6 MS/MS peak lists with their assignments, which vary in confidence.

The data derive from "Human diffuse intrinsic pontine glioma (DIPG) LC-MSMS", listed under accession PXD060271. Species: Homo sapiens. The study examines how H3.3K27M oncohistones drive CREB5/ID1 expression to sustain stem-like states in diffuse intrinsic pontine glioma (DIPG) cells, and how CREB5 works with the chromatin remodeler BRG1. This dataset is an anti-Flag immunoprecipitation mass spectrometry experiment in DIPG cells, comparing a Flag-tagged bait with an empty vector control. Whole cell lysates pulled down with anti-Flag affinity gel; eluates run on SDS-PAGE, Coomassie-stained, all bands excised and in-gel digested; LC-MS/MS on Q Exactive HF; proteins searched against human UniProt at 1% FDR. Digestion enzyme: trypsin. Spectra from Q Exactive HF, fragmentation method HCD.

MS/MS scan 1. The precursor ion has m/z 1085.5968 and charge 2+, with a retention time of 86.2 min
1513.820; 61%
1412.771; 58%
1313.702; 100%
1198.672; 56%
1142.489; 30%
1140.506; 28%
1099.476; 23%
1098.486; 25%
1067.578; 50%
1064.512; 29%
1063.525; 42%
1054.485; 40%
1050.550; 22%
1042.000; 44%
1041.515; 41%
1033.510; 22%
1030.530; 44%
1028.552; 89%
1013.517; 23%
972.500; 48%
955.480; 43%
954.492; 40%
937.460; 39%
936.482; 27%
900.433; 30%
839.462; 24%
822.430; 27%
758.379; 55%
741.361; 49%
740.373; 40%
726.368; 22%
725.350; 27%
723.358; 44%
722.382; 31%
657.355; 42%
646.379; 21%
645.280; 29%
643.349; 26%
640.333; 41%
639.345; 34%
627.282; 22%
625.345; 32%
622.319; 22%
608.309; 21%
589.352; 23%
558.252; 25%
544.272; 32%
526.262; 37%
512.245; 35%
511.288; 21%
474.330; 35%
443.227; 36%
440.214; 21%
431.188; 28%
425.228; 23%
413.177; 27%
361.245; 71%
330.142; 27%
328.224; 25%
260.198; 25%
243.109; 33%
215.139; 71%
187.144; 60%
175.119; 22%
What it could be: {"TILSNQTVDIPENVD[+57.0215]ITLK": "15%", "TILSNQTVDIPE[+57.0215]NVDITLK": "10%"}
Too few site-determining ions to place the modification firmly.
Peak annotations, assuming the first: y2 260.198 | y3 361.245 | y4 474.330 | y5 646.379 | y10 1198.672 | y11 1313.702 | y12 1412.771 | y13 1513.820 | b2 215.139 | b3 328.224 | b6 657.355 | b9 972.500 | b5-H2O 511.288 | b6-H2O 639.345 | b6-NH3 640.333 | b8-H2O 839.462 | b9-H2O 954.492 | b9-NH3 955.480 | b10-H2O 1067.578 | a2 187.144 | internal SNQ 330.142 | internal SNQT 431.188 | internal PENV 440.214 | internal LSNQ 443.227 | internal PENVD[+57.0215]I 725.350

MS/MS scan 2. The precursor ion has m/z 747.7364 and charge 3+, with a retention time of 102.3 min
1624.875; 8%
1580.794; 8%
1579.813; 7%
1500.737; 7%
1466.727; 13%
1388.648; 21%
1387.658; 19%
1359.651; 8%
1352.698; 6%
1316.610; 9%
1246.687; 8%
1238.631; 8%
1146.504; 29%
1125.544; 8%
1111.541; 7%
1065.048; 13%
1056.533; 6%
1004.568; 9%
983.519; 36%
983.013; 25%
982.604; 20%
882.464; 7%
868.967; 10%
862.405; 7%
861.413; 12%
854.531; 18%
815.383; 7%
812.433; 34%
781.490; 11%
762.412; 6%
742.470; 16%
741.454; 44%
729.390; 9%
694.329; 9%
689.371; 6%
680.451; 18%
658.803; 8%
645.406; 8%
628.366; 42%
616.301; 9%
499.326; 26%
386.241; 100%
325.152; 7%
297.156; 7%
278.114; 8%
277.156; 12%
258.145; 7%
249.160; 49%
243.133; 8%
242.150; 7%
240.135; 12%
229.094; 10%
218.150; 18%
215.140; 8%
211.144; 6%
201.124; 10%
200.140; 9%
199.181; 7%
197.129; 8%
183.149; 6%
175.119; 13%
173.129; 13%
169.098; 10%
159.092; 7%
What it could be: {"LYNNITFEELGALLEIPAAK + a sodium ion in place of a proton (+21.982 Da) (site open)": "90%"}
Peak annotations: y2 218.150 | y4 386.241 | y5 499.326 | y6 628.366 | y7 741.454 | y8 854.531 | y10 982.604 | y12 1246.687 | y15++ 812.433 | y16++ 868.967 | y18++ 983.013 | b2 277.156 | b9 1146.504 | b11 1316.610 | b12 1387.658 | b13 1500.737 | y2-H2O 200.140 | y2-NH3 201.124 | a2 249.160 | a12 1359.651 | internal PA 169.098 | internal IP-CO 183.149 | internal IT-H2O 197.129 | internal IP 211.144 | internal IT 215.140 | internal NN 229.094 | internal PAA 240.135 | internal LGA 242.150 | internal LE 243.133 | internal YN 278.114 | y18++ iso1 983.519

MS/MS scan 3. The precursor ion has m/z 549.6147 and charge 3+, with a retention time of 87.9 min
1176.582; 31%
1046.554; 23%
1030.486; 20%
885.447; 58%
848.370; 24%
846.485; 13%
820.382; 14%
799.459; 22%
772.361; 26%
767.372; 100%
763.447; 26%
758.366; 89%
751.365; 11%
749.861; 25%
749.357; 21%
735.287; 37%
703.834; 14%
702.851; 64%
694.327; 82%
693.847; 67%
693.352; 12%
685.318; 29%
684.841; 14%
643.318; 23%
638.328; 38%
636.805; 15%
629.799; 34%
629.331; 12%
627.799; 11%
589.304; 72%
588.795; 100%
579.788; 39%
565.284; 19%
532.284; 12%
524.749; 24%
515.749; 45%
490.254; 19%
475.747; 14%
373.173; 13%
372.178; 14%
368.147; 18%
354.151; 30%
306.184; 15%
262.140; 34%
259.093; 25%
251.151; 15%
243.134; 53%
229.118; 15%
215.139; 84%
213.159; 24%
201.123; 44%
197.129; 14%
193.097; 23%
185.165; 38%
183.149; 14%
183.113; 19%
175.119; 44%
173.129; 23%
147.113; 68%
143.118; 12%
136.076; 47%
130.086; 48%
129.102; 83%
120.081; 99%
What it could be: {"IEEVPELPLVVEDK with a potassium ion in place of a proton (+37.956 Da) (unlocalised)": "90%"}
Peak annotations: y1 147.113 | y2 262.140 | y4 490.254 | y7 799.459 | y10 1176.582 | y10++ 588.795 | y11++ 638.328 | y12++ 702.851 | y13++ 767.372 | b2 243.134 | b3 372.178 | b6 735.287 | b7 848.370 | y1-H2O 129.102 | y1-NH3 130.086 | y3-H2O 373.173 | y10-H2O++ 579.788 | y11-H2O++ 629.331 | y12-H2O++ 693.847 | y12-NH3++ 694.327 | y13-H2O++ 758.366 | a2 215.139 | a7 820.382 | internal LV-CO 185.165 | internal VP 197.129 | internal EV-CO 201.123 | internal LV 213.159 | internal EV 229.118 | internal EE 259.093

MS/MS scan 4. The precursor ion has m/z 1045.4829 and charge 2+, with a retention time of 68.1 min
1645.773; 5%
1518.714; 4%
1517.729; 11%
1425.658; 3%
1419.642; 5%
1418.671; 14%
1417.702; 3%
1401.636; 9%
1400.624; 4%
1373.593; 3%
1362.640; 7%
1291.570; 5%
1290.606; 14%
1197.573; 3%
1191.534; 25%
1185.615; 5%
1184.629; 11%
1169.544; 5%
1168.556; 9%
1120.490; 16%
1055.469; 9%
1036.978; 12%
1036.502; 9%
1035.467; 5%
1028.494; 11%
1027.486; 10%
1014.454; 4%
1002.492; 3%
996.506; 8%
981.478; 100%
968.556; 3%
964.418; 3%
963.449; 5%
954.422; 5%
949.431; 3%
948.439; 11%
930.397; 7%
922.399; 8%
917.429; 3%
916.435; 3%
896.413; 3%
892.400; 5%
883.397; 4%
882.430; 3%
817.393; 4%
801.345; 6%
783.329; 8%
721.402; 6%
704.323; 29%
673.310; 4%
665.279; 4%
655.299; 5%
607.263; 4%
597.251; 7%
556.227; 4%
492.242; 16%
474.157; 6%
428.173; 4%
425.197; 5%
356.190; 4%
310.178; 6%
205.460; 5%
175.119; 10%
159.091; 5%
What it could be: {"LNQENEH[+57.0215]IYNLWC[+57.0215]SGR": "35%"}
Peak annotations: y1 175.119 | y5 665.279 | y7 892.400 | y8 1055.469 | y9 1168.556 | y10 1362.640 | b3 356.190 | b7 922.399 | b8 1035.467 | b11 1425.658 | y10-NH3++ 673.310 | b11-H2O++ 704.323 | b15-H2O++ 949.431 | p-NH3++ 1036.978 | imm W 159.091

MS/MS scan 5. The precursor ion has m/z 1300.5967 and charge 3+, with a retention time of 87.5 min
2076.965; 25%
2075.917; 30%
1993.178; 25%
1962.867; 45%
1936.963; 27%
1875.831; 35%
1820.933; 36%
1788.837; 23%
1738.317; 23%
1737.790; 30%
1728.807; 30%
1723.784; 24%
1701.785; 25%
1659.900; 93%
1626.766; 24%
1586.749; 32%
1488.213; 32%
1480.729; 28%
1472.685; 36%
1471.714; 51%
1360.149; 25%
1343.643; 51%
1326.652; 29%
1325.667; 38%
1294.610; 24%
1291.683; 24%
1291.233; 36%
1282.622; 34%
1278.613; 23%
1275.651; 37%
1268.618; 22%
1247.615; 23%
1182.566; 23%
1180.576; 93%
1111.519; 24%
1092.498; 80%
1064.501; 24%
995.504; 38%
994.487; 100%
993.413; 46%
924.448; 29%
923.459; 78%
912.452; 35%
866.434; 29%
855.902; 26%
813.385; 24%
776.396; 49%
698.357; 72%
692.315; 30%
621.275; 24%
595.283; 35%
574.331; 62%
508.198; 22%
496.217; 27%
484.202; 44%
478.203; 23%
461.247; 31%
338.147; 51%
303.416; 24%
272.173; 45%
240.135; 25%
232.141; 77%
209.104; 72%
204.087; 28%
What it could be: {"AHESAVTGLSLHATGDYLLSSSDDQYWAFSDIQTGR picked at isotope +1": "85%"}
Peak annotations: y2 232.141 | y4 461.247 | y5 574.331 | y7 776.396 | y8 923.459 | y9 994.487 | y10 1180.576 | y11 1343.643 | y12 1471.714 | y13 1586.749 | y16 1875.831 | y17 1962.867 | y18 2075.917 | b2 209.104 | b3 338.147 | b5 496.217 | b6 595.283 | b9 866.434 | b17++ 855.902 | b18++ 912.452 | b19 1936.963 | b25++ 1278.613 | b26++ 1360.149 | y32-H2O++ 1728.807 | b4-H2O++ 204.087 | b5-H2O 478.203 | p-NH3+++ 1294.610

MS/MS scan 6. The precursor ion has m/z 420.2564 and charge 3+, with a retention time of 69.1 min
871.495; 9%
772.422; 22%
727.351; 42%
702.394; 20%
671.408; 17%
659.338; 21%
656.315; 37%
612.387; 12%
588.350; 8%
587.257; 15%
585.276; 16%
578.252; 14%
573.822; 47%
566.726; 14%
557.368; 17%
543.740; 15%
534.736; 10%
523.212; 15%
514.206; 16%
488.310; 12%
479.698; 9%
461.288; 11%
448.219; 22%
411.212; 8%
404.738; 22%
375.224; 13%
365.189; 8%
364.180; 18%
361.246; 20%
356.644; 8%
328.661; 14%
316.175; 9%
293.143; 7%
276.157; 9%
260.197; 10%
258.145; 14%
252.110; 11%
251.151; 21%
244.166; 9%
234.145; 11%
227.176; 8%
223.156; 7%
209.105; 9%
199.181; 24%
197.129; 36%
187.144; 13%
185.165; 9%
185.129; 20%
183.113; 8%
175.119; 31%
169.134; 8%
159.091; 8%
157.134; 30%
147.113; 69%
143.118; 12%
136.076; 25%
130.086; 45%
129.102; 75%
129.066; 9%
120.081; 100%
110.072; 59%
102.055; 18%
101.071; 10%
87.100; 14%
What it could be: {"[-18.0106]-ELILHNPVTLK": "70%"}
Peak annotations: y1 147.113 | y2 260.197 | y3 361.246 | y5 557.368 | y6 671.408 | y7++ 404.738 | b5 588.350 | b6 702.394 | y1-H2O 129.102 | y1-NH3 130.086 | a2 197.129 | imm E 102.055 | imm H 110.072